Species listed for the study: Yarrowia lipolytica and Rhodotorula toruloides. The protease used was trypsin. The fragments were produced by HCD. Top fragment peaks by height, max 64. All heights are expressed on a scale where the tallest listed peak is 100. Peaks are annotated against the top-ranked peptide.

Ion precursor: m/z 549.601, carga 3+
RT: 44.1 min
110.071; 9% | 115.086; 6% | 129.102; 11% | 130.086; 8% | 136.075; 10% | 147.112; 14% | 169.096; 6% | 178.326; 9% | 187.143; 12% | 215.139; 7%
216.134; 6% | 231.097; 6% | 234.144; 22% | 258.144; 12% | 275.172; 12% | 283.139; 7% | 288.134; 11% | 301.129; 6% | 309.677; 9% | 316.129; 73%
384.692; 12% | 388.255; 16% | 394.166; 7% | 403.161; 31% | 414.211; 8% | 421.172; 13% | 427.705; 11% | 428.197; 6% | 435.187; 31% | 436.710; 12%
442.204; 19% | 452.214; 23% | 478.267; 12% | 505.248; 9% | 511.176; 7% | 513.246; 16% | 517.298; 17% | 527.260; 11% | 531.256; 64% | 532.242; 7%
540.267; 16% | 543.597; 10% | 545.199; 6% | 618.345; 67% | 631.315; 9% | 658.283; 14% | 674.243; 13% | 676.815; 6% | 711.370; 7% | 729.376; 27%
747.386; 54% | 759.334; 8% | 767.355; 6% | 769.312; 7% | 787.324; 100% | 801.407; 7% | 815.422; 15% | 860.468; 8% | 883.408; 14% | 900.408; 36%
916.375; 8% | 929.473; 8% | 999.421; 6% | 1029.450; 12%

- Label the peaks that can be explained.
  y(1) +K (147.112), y(2) +Q (275.172), y(3) +L (388.255), y(4) +E (517.298), y(5) +T (618.345), y(5)^2+ (309.677), y(6) +E (747.386), y(7) +L (860.468), y(12)^2+ (767.355), b(3) +IYH (414.211), b(5) +ED (658.283), b(6) +E (787.324), b(6)^2+ (394.166), b(7) +L (900.408), b(8) +E (1029.450), y(1)-18 (129.102), y(1)-17 (130.086), y(2)-17 (258.144), y(6)-18 (729.376), y(11)-18^2+ (676.815), b(6)-18 (769.312), a(6) (759.334), prec-18^3+ (543.597), int ET (231.097), int YH (301.129), int HEDE (511.176), int YHED (545.199), imm(H) (110.071), imm(Y) (136.075)

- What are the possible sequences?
  IYHEDELETELQK [0.99]

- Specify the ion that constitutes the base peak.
  Assignment for m/z 787.324: b(6), i.e. the first 6 residues (IYHEDE), charge 1+.

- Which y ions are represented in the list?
  y1, y2, y3, y4, y5, y6, y7 and y12.

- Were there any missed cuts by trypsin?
  Missed cleavages: none.

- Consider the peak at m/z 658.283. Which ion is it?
  mz=658.283; ion=b(5); description=the first 5 residues (IYHED), charge 1+